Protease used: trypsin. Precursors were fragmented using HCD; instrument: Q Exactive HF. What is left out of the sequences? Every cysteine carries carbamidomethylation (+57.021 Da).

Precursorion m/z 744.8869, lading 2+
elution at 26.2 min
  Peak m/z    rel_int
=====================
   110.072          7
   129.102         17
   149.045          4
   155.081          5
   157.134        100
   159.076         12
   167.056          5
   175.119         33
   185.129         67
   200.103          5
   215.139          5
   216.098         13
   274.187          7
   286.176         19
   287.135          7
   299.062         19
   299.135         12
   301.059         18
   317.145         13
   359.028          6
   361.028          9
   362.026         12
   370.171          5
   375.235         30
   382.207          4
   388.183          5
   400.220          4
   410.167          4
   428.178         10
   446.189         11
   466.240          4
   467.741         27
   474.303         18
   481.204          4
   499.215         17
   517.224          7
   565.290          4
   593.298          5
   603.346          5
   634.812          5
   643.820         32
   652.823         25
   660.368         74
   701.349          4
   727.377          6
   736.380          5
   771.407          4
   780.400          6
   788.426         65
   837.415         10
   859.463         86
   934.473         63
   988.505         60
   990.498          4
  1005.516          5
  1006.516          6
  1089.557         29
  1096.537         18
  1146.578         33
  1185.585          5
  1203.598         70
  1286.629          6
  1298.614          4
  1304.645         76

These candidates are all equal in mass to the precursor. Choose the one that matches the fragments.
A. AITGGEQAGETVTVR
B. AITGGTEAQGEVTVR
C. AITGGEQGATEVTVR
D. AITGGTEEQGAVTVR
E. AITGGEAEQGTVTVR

(B)
b and y ions with a match: 12 for A, 18 for B, 13 for C, 14 for D and 12 for E.

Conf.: 99%
Fragment assignments:
- 157.134: a2
- 859.463: y8
- 1304.645: y13
- 660.368: y6
- 1203.598: y12
- 185.129: b2
- 788.426: y7
- 988.505: y9
- 175.119: y1
- 1146.578: y11
- 643.820: y13-H2O++
- 375.235: y3
- 1089.557: y10
- 652.823: y13++
- 286.176: b3
- 1096.537: b12-H2O
- 474.303: y4
- 216.098: int. TGG
- 317.145: int. TGGT
- 159.076: int. TG
- 274.187: y2
- 1286.629: y13-H2O
- 1185.585: y12-H2O
- 200.103: int. AQ
- 736.380: precursor-NH3++
- 593.298: y12-H2O++
- 603.346: y5
- 215.139: int. IT
- 382.207: b5-H2O
- 400.220: b5
- 701.349: b8
- 771.407: y7-NH3